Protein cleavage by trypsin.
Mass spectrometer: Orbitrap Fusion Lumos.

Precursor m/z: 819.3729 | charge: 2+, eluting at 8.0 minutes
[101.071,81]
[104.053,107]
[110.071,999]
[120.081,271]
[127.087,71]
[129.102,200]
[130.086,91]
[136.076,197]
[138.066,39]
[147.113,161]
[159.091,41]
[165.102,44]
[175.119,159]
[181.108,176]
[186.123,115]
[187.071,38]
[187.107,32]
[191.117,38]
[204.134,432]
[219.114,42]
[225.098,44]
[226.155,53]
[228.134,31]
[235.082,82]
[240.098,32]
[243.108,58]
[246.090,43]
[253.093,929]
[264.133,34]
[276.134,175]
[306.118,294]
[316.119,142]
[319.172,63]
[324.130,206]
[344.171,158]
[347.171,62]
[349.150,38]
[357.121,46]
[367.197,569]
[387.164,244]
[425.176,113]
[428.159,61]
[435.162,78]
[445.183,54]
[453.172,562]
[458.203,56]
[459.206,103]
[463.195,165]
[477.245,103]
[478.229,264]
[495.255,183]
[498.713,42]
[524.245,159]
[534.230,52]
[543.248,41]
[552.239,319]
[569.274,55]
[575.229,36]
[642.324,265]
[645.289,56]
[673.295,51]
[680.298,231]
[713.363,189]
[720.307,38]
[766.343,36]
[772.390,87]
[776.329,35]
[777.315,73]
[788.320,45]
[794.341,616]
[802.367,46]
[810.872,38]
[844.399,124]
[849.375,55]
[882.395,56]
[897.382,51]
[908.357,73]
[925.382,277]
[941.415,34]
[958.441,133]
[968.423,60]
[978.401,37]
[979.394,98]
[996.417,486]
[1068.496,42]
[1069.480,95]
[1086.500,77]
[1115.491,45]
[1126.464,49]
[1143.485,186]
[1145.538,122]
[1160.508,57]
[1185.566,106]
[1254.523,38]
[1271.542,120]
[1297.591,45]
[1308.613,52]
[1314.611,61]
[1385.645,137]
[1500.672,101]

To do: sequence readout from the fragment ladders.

The uncharged mass of the precursor at m/z 819.3729 (2+) is 1636.731 Da.

y series, C-terminal end first, starting from the mass of water plus a proton (19.018):
y1 147.113: +128.095 = K
y2 204.134: +57.021 = G
y3 367.197: +163.063 = Y
y4 495.255: +128.058 = Q
y5 642.324: +147.069 = F
y6 713.363: +71.039 = A
y7 844.399: +131.036 = M
y8 958.441: +114.042 = N
y9 1086.500: +128.059 = Q
y10 1185.566: +99.066 = V
y11 1314.611: +129.045 = E
y12 1385.645: +71.034 = A
y13 1500.672: +115.027 = D
End of the y ladder to MH+: 137.07 = H

Reading the b ions from the N-terminus, with a proton (1.007) as the start:
b2 253.093: +252.086 = a gap that may be D + H (this step gives no order)
b3 324.130: +71.037 = A
b4 453.172: +129.042 = E
b5 552.239: +99.067 = V
b6 680.298: +128.059 = Q
b7 794.341: +114.043 = N
b8 925.382: +131.041 = M
b9 996.417: +71.035 = A
b10 1143.485: +147.068 = F
b11 1271.542: +128.057 = Q
Between the last b ion and the whole peptide (MH+ - H2O): 348.19 = a gap, left open

Spectrum assigned to HDAEVQNMAFQYGK (calc. 1636.730 Da).

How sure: 99%
What each peak is: 147.11: y1 | 204.13: y2 | 367.20: y3 | 495.26: y4 | 642.32: y5 | 713.36: y6 | 844.40: y7 | 958.44: y8 | 1086.50: y9 | 1185.57: y10 | 1314.61: y11 | 1385.65: y12 | 1500.67: y13 | 253.09: b2 | 324.13: b3 | 453.17: b4 | 552.24: b5 | 680.30: b6 | 794.34: b7 | 925.38: b8 | 463.20: b8++ | 996.42: b9 | 498.71: b9++ | 1143.49: b10 | 1271.54: b11 | 129.10: y1-H2O | 130.09: y1-NH3 | 186.12: y2-H2O | 187.11: y2-NH3 | 477.25: y4-H2O | 478.23: y4-NH3 | 941.42: y8-NH3 | 1069.48: y9-NH3 | 1297.59: y11-NH3 | 235.08: b2-H2O | 306.12: b3-H2O | 435.16: b4-H2O | 534.23: b5-H2O | 776.33: b7-H2O | 777.32: b7-NH3 | 908.36: b8-NH3 | 978.40: b9-H2O | 979.39: b9-NH3 | 1126.46: b10-NH3 | 1254.52: b11-NH3 | 225.10: a2 | 425.18: a4 | 524.25: a5 | 766.34: a7 | 897.38: a8 | 968.42: a9 | 1115.49: a10 | 187.07: internal DA | 191.12: internal AF-CO | 219.11: internal AF | 228.13: internal VQ | 243.11: internal QN | 246.09: internal NM | 276.13: internal FQ | 347.17: internal AFQ | 349.15: internal QYG | 445.18: internal QNMA | 101.07: imm. Q | 104.05: imm. M | 110.07: imm. H | 120.08: imm. F | 136.08: imm. Y